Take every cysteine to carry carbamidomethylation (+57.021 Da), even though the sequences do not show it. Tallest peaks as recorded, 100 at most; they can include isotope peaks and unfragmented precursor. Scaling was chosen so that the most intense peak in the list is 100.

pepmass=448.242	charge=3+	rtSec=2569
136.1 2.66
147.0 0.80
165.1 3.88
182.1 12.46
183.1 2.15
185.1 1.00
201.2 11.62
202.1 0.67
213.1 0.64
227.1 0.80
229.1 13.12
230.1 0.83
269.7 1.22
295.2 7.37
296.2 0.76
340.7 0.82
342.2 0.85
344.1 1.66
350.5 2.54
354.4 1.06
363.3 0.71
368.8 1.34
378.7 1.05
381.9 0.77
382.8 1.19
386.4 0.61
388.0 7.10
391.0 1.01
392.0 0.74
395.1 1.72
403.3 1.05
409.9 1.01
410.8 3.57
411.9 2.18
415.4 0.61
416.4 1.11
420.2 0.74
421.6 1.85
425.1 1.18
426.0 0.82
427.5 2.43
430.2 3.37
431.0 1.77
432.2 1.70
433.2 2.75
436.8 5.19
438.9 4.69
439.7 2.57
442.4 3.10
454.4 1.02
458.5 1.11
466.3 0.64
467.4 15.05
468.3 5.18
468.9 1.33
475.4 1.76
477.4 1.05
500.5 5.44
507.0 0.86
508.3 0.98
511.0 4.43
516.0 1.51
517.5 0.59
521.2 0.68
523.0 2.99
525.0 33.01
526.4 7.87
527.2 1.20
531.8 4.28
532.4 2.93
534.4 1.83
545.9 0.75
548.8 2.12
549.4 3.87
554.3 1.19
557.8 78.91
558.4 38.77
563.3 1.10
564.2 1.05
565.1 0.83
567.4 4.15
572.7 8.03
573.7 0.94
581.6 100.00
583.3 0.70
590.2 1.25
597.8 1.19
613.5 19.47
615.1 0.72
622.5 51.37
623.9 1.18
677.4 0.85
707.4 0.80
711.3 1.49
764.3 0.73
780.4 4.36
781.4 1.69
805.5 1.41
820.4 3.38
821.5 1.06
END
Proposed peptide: VEDGHQRIILY
ID confidence: confident, 99%
Other contenders: none found
Chemical formula: C60H95N17O18
Calculated monoisotopic mass: 1341.7041 Da
Share of listed intensity explained: 62%
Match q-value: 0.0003
Taxon: Homo sapiens
Precursor neutral mass: 1341.704 Da
Peak labels: 136.1 [imm Y], 182.1 [y1], 201.2 [a2], 229.1 [b2], 295.2 [y2], 500.5 [y8^2], 525.0 [b9^2], 557.8 [y9^2], 572.7 [b10-H2O^2 or b10-NH3^2], 581.6 [b10^2], 613.5 [y10-H2O^2], 622.5 [y10^2]

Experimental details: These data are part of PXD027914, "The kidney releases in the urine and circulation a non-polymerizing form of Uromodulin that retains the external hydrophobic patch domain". Sample species: Homo sapiens. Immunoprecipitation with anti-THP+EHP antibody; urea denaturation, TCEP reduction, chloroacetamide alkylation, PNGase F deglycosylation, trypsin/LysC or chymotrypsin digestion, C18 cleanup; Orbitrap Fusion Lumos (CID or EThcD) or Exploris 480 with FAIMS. Sample details: method: Orbitrap Fusion Lumos, chymotrypsin digest, CID. The peptides come from proteins digested with chymotrypsin. Peptides were fragmented with CID. Expect fragment mass errors of up to 0.5 m/z.